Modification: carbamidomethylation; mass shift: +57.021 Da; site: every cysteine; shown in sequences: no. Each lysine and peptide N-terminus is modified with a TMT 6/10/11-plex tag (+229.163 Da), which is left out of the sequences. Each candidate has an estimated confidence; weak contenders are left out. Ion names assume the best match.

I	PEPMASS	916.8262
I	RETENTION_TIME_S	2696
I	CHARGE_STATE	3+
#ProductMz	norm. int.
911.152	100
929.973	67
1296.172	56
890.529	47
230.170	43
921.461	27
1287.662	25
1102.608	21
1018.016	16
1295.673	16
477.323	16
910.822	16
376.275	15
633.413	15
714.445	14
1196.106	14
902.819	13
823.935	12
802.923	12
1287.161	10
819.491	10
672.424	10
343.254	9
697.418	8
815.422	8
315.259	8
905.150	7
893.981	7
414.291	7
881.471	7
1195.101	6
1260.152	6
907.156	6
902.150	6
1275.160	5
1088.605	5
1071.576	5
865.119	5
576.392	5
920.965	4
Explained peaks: 376.275 = y1 +K; 477.323 = y2 +T; 576.392 = y3 +V; 633.413 = y4 +G; 819.491 = y5 +W; 890.529 = y6 +A; 1102.608 = y8 +PD; 1018.016 = y16++; 343.254 = b1 +I; 414.291 = b2 +A; 714.445 = b5 +SGR; 1088.605 = b8 +PYN; 823.935 = b13++; 929.973 = b15++ +PD; 1195.101 = y20-NH3++; 697.418 = b5-NH3; 1071.576 = b8-NH3; 815.422 = b13-NH3++; 920.965 = b15-H2O++; 921.461 = b15-NH3++; 315.259 = a1; 910.822 = p-H2O+++; 911.152 = p-NH3+++; 230.170 = tag ion
Peptide call: IASGRPYNPSMSRPDAWGVTK
Reliability: 0.99
Molecular formula: C116[13C]8H196N32[15N]2O34S
Error: -0.6 ppm
Intensity explained: 71%
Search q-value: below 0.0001
Species: Mus musculus
Measured neutral mass: 2747.457 Da

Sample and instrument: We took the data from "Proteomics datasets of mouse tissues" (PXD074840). Derived from Mus musculus. Recorded for this sample: strain: C57BL/6N; sex: male and female mixed in TMT set. The digesting enzyme was trypsin. Fragmentation was carried out by HCD, with Orbitrap Exploris 240 as the instrument.